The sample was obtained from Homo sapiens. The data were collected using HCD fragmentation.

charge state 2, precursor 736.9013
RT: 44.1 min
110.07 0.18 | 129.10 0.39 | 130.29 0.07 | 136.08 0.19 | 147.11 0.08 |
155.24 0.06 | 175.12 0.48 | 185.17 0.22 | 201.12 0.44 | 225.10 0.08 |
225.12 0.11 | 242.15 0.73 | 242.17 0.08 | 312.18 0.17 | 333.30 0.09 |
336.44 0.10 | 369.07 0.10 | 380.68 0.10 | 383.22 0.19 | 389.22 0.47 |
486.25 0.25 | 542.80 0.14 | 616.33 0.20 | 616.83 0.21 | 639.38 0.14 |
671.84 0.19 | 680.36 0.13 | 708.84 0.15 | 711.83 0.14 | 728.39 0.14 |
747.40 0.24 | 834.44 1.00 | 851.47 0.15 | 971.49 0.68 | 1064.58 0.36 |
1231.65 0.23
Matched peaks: 110.07 H immonium | 175.12 y1 | 225.10 internal HS | 225.12 b2-NH3 | 242.15 b2 | 312.18 y2 | 383.22 y3 | 389.22 b3 | 486.25 y8++ | 542.80 y9++ | 616.33 y10++ | 616.83 y10++ isotope | 671.84 y11-NH3++ | 680.36 y11++ | 728.39 parent-NH3++ | 747.40 y6 | 834.44 y7 | 971.49 y8 | 1231.65 y10
Assignment: IQFLHSHNIAHR
How sure: almost certain
Modified residues: none
Monoisotopic mass: 1471.7797 Da
Intensity explained: 67%
Protein: MAP kinase-activated protein kinase 3 (MAPKAPK3, Q16644)